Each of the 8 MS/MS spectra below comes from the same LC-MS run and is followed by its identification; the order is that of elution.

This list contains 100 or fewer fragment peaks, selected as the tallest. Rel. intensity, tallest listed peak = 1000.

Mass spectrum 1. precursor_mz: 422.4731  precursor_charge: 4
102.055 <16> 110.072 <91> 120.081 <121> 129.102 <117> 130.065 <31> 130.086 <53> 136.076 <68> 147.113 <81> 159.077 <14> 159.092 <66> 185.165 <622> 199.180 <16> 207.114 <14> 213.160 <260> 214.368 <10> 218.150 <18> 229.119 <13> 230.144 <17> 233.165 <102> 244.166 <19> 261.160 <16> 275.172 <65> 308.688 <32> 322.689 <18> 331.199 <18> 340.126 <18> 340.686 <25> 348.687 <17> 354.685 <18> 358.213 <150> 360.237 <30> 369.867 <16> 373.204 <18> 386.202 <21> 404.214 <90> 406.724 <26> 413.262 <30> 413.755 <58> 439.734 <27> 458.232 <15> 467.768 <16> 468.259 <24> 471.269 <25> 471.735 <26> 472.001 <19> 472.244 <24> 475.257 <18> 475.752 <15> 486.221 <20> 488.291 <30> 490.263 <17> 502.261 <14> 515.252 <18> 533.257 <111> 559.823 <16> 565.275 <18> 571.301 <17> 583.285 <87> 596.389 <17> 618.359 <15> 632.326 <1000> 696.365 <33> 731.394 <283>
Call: GM(+15.99)RPLHYAAWQGRK, probability 0.90
Calculated monoisotopic mass: 1685.8573 Da; Share of listed intensity explained: 15%; Organism: Mus musculus
Identified fragments: Imm-H at 110.07, y1-18 at 129.10, y1-17 at 130.09, Imm-Y at 136.08, y1 at 147.11, Imm-W at 159.09, b6^2 at 354.69, y3 at 360.24, y6^2 at 373.20, y4-17 at 471.27, b8^2 at 471.74, y4 at 488.29, y8^2 at 490.26, b5 at 571.30

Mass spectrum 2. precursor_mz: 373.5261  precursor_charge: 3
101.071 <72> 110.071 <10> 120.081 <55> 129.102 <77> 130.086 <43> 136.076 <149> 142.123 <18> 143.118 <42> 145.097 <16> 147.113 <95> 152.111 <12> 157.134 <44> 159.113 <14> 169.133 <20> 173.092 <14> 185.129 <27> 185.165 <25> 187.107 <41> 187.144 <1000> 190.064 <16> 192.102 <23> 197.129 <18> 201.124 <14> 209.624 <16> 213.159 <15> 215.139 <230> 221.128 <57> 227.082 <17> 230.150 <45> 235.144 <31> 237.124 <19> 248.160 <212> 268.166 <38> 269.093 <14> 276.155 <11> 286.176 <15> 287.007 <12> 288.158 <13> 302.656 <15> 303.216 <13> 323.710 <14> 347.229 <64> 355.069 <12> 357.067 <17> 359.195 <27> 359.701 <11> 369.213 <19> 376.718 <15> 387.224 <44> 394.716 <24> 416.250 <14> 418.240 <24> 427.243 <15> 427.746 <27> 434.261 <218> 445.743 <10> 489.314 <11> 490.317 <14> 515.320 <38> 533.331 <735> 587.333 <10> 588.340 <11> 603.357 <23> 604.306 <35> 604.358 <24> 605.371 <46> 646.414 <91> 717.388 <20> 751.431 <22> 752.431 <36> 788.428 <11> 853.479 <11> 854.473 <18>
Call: NCLALADDRK, probability 0.90
Calculated monoisotopic mass: 1117.5550 Da; Share of listed intensity explained: 10%; Organism: Mus musculus
Identified fragments: y1-18 at 129.10, y1-17 at 130.09, y1 at 147.11, y2^2 at 152.11, a2 at 190.06, y3^2 at 209.62, y5^2 at 302.66, y2 at 303.22, y6^2 at 359.20, y7^2 at 394.72, y3 at 418.24, y5 at 604.31, y6 at 717.39, y7 at 788.43

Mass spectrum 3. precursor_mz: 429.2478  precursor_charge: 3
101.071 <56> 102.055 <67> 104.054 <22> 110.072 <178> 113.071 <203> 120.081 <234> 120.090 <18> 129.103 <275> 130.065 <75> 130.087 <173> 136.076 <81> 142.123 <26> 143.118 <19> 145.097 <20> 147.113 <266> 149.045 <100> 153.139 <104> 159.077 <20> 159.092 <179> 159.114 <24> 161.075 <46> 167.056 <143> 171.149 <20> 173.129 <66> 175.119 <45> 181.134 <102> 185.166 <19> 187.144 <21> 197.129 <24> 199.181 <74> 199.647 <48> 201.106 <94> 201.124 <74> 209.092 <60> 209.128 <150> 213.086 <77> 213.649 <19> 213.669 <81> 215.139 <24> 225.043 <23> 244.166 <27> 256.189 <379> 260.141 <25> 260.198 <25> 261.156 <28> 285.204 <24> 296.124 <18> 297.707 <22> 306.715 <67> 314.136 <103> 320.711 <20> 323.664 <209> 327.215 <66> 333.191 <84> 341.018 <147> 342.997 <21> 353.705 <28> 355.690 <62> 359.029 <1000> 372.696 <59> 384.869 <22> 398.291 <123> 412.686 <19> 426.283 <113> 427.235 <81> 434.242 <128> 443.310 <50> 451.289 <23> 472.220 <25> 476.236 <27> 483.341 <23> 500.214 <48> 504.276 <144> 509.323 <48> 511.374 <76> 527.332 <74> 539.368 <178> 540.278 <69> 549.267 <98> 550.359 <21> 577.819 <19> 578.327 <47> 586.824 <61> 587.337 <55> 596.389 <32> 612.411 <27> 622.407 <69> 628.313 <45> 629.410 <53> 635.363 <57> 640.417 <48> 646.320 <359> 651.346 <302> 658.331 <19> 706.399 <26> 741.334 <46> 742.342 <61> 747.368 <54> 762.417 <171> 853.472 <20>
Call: LGRVITPDTWK, probability 0.99
Calculated monoisotopic mass: 1284.7190 Da; Share of listed intensity explained: 31%; Organism: Mus musculus
Identified fragments: y1-18 at 129.10, y1-17 at 130.09, a2 at 143.12, y1 at 147.11, Imm-W at 159.09, int(TPD-18) at 296.12, int(TPD) at 314.14, b6^2 at 320.71, y5^2 at 323.66, b3 at 327.22, y2 at 333.19, b4 at 426.28, y3 at 434.24, int(PDTW) at 500.21, a5 at 511.37, b5 at 539.37, y4 at 549.27, y10-18^2 at 577.82, y10^2 at 586.82, b6-18 at 622.41, y5-18 at 628.31, b6 at 640.42, y5 at 646.32, y6 at 747.37

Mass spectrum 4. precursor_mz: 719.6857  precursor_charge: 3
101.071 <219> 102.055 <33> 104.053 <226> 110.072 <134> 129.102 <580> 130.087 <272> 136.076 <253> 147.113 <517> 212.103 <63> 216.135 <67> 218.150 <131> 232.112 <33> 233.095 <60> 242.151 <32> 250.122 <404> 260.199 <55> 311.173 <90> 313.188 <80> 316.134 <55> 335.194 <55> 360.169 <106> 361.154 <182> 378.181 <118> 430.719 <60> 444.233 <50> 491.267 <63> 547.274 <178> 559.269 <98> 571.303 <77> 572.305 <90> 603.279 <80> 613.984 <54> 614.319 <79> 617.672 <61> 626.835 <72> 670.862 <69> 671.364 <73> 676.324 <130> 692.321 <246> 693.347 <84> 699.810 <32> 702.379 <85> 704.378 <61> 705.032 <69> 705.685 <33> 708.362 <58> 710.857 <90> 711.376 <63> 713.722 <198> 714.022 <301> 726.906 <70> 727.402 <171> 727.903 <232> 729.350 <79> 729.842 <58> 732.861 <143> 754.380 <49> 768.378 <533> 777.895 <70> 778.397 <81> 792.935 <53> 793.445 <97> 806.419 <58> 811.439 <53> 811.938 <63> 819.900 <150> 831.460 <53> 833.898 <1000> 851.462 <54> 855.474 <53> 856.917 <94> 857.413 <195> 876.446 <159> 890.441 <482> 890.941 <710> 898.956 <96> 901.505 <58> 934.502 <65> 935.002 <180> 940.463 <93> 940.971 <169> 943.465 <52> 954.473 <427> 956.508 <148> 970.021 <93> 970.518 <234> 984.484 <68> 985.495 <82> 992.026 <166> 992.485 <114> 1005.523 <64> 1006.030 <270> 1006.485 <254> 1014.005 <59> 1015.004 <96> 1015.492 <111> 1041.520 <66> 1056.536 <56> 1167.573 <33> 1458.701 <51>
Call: STERETRQEYALAMIQCK, probability 0.99
Calculated monoisotopic mass: 2156.0354 Da; Share of listed intensity explained: 53%; Organism: Mus musculus
Identified fragments: Imm-Q at 101.07, Imm-E at 102.06, Imm-M at 104.05, y1-18 at 129.10, y1-17 at 130.09, Imm-Y at 136.08, y1 at 147.11, y2-18 at 232.11, y2-17 at 233.10, y2 at 250.12, y3-18 at 360.17, y3-17 at 361.15, y3 at 378.18, b7^2 at 430.72, int(AMIQ) at 444.23, y4 at 491.27, b9^2 at 559.27, b5 at 603.28, y15^3 at 613.98, y15^3 M+1 at 614.32, b11^2 at 676.32, y6 at 693.35, precursor-17^3 at 714.02, b12^2 at 732.86, b13^2 at 768.38, y13^2 at 777.90, y13^2 M+1 at 778.40, y7 at 806.42, b14^2 at 833.90, b15^2 at 890.44, b15^2 M+1 at 890.94, b16^2 at 954.47

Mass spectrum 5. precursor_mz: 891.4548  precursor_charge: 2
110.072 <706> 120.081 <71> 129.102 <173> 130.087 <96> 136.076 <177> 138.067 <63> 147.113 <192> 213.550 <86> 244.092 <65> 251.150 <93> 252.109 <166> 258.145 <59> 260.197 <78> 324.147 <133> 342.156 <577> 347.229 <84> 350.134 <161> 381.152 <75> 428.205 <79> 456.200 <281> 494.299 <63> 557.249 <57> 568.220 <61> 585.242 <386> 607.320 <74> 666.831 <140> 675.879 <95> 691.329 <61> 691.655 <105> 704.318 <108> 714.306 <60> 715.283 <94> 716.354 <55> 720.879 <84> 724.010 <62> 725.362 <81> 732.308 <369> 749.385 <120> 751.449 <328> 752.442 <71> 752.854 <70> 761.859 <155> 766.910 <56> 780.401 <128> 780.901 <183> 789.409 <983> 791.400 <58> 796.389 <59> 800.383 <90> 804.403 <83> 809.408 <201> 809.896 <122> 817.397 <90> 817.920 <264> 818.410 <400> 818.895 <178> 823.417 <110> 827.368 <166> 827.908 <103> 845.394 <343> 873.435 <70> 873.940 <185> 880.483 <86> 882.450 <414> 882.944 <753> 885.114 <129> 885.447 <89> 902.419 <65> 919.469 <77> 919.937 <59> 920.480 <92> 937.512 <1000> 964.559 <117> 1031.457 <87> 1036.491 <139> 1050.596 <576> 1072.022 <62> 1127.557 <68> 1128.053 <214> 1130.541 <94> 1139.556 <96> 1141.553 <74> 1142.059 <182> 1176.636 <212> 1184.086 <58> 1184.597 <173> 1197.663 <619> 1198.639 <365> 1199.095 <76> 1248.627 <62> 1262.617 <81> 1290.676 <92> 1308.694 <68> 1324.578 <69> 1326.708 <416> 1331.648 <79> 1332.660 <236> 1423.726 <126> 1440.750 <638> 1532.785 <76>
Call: FGHNEFIGETRFSLK, probability 0.99
Calculated monoisotopic mass: 1780.8897 Da; Share of listed intensity explained: 64%; Organism: Mus musculus
Identified fragments: Imm-H at 110.07, Imm-F at 120.08, y1-18 at 129.10, y1-17 at 130.09, y1 at 147.11, int(NE) at 244.09, int(HN) at 252.11, y2 at 260.20, b3-18 at 324.15, b3 at 342.16, y3 at 347.23, int(HNE) at 381.15, a4 at 428.21, b4 at 456.20, y4 at 494.30, a5 at 557.25, b5-17 at 568.22, b5 at 585.24, a6 at 704.32, b6-18 at 714.31, b6-17 at 715.28, y12^2 at 720.88, b6 at 732.31, y6 at 751.45, b13-18^2 at 752.85, b13^2 at 761.86, y13-18^2 at 780.40, y13-17^2 at 780.90, y13^2 at 789.41, a7 at 817.40, y14^2 at 817.92, b7 at 845.39, y7 at 880.48, precursor-18^2 at 882.45, precursor-17^2 at 882.94, b8 at 902.42, y8-17 at 920.48, y8 at 937.51, b9 at 1031.46, y9 at 1050.60, y10 at 1197.66, y11-18 at 1308.69, y11 at 1326.71, y12-17 at 1423.73, y12 at 1440.75

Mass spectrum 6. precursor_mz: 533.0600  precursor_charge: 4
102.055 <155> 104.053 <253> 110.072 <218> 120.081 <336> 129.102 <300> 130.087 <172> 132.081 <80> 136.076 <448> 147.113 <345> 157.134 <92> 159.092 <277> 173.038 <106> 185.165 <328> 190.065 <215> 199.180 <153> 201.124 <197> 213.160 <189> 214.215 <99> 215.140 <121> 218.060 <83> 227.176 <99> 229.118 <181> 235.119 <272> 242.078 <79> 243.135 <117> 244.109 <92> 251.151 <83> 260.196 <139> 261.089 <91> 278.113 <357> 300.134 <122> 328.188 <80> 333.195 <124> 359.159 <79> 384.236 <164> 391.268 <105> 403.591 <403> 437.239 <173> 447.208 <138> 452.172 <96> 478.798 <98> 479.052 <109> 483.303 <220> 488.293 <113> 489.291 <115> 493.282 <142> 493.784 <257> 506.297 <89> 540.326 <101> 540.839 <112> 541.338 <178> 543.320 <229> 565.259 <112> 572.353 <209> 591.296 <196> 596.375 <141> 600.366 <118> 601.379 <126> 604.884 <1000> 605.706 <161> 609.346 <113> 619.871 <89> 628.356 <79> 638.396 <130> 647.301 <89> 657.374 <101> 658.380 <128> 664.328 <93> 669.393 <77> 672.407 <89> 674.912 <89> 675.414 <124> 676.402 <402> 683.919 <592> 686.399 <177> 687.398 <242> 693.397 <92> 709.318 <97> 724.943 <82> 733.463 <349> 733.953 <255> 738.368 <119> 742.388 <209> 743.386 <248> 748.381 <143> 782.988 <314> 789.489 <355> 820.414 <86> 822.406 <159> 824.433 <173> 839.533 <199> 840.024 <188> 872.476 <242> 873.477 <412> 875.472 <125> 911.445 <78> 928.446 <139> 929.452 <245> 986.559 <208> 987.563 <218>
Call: NCPHIVVGTPGRILALARNK, probability 0.99
Calculated monoisotopic mass: 2128.2051 Da; Share of listed intensity explained: 30%; Organism: Mus musculus
Identified fragments: Imm-H at 110.07, y1-18 at 129.10, y1-17 at 130.09, y1 at 147.11, a2 at 190.07, b2 at 218.06, y11^3 at 403.59, b4 at 452.17, y18^4 at 478.80, y18^4 M+1 at 479.05, y4 at 488.29, b5 at 565.26, y11-17^2 at 596.38, y5 at 601.38, y11^2 at 604.88, y17^3 at 605.71, b6-17 at 647.30, b6 at 664.33, y6 at 672.41, y13-18^2 at 674.91, y13-17^2 at 675.41, y13^2 at 683.92, y14-17^2 at 724.94, y15^2 at 782.99, b8 at 820.41, y16^2 at 839.53
Probable second peptide in the scan: GRVAVGSDADLVIWNPRATK, 4+, precursor 532.05. Ions: b4 at 384.24, b5 at 483.30, b6 at 540.33, y5 at 572.35, y6 at 686.40, b8 at 742.39, y7 at 872.48, b10 at 928.45

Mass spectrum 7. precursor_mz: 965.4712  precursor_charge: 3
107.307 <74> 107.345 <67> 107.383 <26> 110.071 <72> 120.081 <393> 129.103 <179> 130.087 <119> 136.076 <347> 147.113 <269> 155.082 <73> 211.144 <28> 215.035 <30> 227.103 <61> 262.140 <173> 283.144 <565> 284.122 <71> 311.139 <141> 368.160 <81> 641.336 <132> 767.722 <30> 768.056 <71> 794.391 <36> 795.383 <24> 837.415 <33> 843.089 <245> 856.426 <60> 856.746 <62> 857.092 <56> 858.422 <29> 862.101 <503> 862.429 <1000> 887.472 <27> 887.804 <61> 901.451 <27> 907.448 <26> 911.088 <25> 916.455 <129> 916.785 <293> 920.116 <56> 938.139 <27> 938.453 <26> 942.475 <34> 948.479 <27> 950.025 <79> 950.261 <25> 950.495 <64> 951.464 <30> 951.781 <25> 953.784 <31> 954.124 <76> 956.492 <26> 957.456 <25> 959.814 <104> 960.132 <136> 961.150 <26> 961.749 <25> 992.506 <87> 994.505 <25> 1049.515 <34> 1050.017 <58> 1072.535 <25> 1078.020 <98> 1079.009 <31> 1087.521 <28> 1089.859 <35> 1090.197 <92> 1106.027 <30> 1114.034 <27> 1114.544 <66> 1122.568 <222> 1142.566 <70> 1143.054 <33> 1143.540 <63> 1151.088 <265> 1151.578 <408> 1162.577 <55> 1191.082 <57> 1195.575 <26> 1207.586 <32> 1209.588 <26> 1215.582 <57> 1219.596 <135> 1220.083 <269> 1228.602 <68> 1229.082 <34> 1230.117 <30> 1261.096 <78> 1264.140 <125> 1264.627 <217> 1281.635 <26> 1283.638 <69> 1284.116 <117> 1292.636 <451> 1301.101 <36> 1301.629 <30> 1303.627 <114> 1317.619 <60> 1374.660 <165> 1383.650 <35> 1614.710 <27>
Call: FYGPEGPYGVFAGRDASRGLATFCLDK, probability 0.90
Calculated monoisotopic mass: 2893.3857 Da; Share of listed intensity explained: 44%; Organism: Mus musculus
Identified fragments: Imm-F at 120.08, y1-18 at 129.10, y1-17 at 130.09, Imm-Y at 136.08, y1 at 147.11, y2 at 262.14, a2 at 283.14, int(GPE) at 284.12, b2 at 311.14, b3 at 368.16, y12^2 at 641.34, y24^3 at 843.09, y19^2 at 992.51, b20^2 at 1049.52, b20^2 M+1 at 1050.02, y21^2 at 1122.57, y22-17^2 at 1142.57, y22^2 at 1151.09, y23^2 at 1215.58, y24^2 at 1264.14, y12-17 at 1264.63, y25-18^2 at 1283.64, y25-17^2 at 1284.12, y25^2 at 1292.64, b26^2 at 1374.66

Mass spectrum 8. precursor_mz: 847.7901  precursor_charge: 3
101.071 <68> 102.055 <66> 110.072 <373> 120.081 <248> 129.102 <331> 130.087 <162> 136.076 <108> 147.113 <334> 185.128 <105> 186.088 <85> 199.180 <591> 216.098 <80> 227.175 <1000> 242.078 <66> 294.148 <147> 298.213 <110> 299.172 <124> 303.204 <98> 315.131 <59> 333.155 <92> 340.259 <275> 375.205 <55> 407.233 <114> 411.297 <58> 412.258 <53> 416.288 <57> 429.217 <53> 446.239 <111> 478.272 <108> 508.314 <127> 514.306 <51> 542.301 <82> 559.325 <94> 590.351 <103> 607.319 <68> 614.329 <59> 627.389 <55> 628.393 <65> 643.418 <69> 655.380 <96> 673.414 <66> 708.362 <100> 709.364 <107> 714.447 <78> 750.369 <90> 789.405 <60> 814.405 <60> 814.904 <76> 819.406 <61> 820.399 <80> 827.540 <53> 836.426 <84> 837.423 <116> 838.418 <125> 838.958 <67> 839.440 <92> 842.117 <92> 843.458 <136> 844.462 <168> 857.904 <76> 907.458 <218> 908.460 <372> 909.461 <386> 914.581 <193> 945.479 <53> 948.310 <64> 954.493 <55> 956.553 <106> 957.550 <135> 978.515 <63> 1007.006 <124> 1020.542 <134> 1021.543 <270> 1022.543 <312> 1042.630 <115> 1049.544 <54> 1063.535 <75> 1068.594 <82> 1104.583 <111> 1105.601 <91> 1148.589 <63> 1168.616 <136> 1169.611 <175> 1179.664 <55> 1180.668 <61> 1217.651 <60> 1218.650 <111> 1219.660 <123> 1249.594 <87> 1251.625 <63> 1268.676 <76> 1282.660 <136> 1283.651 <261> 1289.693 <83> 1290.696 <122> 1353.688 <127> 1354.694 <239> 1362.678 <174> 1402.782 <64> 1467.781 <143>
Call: GSDFDCELRLLIHQSLAGGIIGVK, probability 0.99
Calculated monoisotopic mass: 2540.3421 Da; Share of listed intensity explained: 30%; Organism: Mus musculus
Identified fragments: Imm-Q at 101.07, Imm-E at 102.06, Imm-H at 110.07, Imm-F at 120.08, y1-18 at 129.10, y1-17 at 130.09, y1 at 147.11, int(AGG) at 186.09, b3-18 at 242.08, int(LAGG) at 299.17, y3 at 303.20, int(LLI) at 340.26, y4 at 416.29, y12^2 at 590.35, y7 at 643.42, y8 at 714.45, b13^2 at 750.37, b14^2 at 814.41, b14^2 M+1 at 814.90, y9 at 827.54, precursor-17^3 at 842.12, b15^2 at 857.90, y10 at 914.58, b19^2 at 1007.01, y11 at 1042.63, b20^2 at 1063.54, b22^2 at 1148.59, y12 at 1179.66, y12 M+1 at 1180.67, b11 at 1249.59, b12 at 1362.68

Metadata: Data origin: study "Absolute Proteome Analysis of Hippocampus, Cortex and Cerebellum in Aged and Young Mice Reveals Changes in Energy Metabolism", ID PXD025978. Sample: Mus musculus. The digesting enzyme was trypsin. Spectra were acquired by HCD fragmentation; the instrument was Q Exactive HF.